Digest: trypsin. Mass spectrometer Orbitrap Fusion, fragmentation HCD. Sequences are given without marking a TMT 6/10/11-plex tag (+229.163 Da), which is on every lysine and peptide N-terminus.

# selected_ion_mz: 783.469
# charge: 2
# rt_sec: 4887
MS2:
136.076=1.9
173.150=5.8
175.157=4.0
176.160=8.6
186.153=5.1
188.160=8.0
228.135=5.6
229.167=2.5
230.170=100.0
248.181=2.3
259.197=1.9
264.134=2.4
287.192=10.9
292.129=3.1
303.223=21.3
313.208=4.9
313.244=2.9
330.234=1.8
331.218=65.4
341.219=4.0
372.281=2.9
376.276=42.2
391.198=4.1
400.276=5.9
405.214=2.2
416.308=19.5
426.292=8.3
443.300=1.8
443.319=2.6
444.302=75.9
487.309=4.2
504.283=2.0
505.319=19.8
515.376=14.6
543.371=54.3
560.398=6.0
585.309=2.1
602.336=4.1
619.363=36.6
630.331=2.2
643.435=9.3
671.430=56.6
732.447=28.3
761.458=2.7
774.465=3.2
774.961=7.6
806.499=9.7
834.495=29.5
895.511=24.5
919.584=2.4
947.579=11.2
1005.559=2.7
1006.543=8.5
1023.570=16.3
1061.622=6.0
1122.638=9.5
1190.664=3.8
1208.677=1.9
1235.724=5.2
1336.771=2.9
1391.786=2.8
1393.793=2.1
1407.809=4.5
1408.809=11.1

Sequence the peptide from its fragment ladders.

The precursor ion at m/z 783.469 carries charge 2+, so its neutral mass is 1564.923 Da.

y ions: C-terminus first, starting mass water plus a proton (19.018):
y1 376.276: +357.258 = K(+229.16)
y2 505.319: +129.043 = E
y3 619.363: +114.044 = N
y4 732.447: +113.084 = L/I
y5 895.511: +163.064 = Y
y6 1023.570: +128.059 = Q
y7 1122.638: +99.068 = V
y8 1235.724: +113.086 = L/I
Final y -> MH+: 330.21 = T with the terminal +229.16

b fragments, read from the N-terminus, starting with one proton (1.007):
b1 331.218: +330.211 = T with the terminal +229.16
b2 444.302: +113.084 = L/I
b3 543.371: +99.069 = V
b4 671.430: +128.059 = Q
b5 834.495: +163.065 = Y
b6 947.579: +113.084 = L/I
b7 1061.622: +114.043 = N
b8 1190.664: +129.042 = E
MH+ - H2O - last b ion: 357.26 = K(+229.16)

Result: TLVQYLNEK, 1564.923 Da (calculated). These steps cannot tell L from I.

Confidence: high
Peak assignments:
- 136.08: imm(Y)
- 228.14: internal VQ
- 230.17: cleaved tag
- 264.13: internal QY-CO
- 292.13: internal QY
- 303.22: a1
- 331.22: b1
- 341.22: internal LVQ
- 376.28: y1
- 391.20: internal VQY
- 405.21: internal QYL
- 416.31: a2
- 426.29: b2-H2O
- 444.30: b2
- 487.31: y2-H2O
- 504.28: internal LVQY
- 505.32: y2
- 515.38: a3
- 543.37: b3
- 602.34: y3-NH3
- 619.36: y3
- 643.44: a4
- 671.43: b4
- 732.45: y4
- 774.47: precursor-H2O++
- 774.96: precursor-NH3++
- 806.50: a5
- 834.50: b5
- 895.51: y5
- 919.58: a6
- 947.58: b6
- 1005.56: y6-H2O
- 1006.54: y6-NH3
- 1023.57: y6
- 1061.62: b7
- 1122.64: y7
- 1190.66: b8
- 1235.72: y8